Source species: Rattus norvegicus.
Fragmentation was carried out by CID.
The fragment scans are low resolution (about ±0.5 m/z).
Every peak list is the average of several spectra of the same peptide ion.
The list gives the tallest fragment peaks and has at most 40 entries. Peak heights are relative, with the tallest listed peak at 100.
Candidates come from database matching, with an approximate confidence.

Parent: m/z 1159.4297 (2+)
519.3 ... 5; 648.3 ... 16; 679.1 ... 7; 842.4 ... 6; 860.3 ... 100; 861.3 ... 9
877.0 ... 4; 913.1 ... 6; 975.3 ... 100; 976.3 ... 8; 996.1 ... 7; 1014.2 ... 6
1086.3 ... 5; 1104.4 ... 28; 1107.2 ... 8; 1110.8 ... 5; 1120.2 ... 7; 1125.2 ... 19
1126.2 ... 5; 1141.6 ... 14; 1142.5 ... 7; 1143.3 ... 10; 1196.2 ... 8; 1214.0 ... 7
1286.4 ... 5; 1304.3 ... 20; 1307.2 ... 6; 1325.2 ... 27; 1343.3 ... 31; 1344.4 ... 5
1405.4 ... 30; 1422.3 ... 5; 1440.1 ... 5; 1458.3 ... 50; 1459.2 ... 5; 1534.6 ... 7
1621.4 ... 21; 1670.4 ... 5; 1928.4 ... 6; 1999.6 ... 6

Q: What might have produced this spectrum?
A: EEDC(cam)YSETEAEDPDEEAGSR
How sure: 0.99

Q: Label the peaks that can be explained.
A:
519.3: y5
648.3: y6
679.1: b5-H2O
842.4: y8-H2O
860.3: y8
861.3: y8 M+1
913.1: b7
975.3: y9
976.3: y9 M+1
996.1: b8-H2O
1014.2: b8
1086.3: y10-H2O
1104.4: y10
1125.2: b9-H2O
1126.2: b9-H2O M+1
1143.3: b9
1196.2: b10-H2O
1286.4: y12-H2O
1304.3: y12
1325.2: b11-H2O
1343.3: b11
1344.4: b11 M+1
1405.4: y13
1458.3: b12
1459.2: b12 M+1
1534.6: y14
1621.4: y15
1670.4: b14
1928.4: b16
1999.6: b17

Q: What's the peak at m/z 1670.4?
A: Identity of m/z 1670.4: b14 - the first 14 residues (EEDCYSETEAEDPD), charge 1+.

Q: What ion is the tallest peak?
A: m/z 975.3 is y9: the last 9 residues (DPDEEAGSR), charge 1+.